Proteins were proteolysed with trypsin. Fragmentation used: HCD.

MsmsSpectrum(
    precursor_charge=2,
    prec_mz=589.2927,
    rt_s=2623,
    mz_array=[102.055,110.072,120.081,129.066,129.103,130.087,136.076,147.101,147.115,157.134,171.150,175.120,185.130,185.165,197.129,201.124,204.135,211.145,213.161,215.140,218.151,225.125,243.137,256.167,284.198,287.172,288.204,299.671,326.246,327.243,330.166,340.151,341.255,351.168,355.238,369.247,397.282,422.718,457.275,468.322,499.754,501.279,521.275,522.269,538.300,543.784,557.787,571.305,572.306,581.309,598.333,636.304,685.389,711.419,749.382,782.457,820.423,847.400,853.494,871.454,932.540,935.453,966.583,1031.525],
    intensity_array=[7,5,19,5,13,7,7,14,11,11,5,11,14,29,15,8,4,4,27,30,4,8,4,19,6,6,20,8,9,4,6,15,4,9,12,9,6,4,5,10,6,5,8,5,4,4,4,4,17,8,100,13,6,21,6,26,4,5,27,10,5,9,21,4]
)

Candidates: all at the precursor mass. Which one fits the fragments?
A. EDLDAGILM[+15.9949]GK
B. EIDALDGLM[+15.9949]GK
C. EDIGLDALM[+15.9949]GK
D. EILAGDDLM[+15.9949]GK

Option B, EIDALDGLM[+15.9949]GK. b and y ion matches: 4 for A, 9 for B, 4 for C and 5 for D.

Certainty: almost certain, 99%
Ions assigned: 147.115 y1, 204.135 y2, 351.168 y3, 521.275 y5, 636.304 y6, 749.382 y7, 820.423 y8, 935.453 y9, 243.137 b2, 129.103 y1-H2O, 130.087 y1-NH3, 287.172 y3-CH4SO, 457.275 y5-CH4SO, 572.306 y6-CH4SO, 685.389 y7-CH4SO, 871.454 y9-CH4SO, 1031.525 y10-NH3, 225.125 b2-H2O, 340.151 b3-H2O, 102.055 a1, 215.140 a2, 330.166 a3
Likely also present: LVLAAIPPTQR/2 at m/z 589.87, with 175.120 y1, 213.161 b2, 326.246 b3, 397.282 b4, 468.322 b5, 501.279 y4, 598.333 y5, 711.419 y6, 782.457 y7, 853.494 y8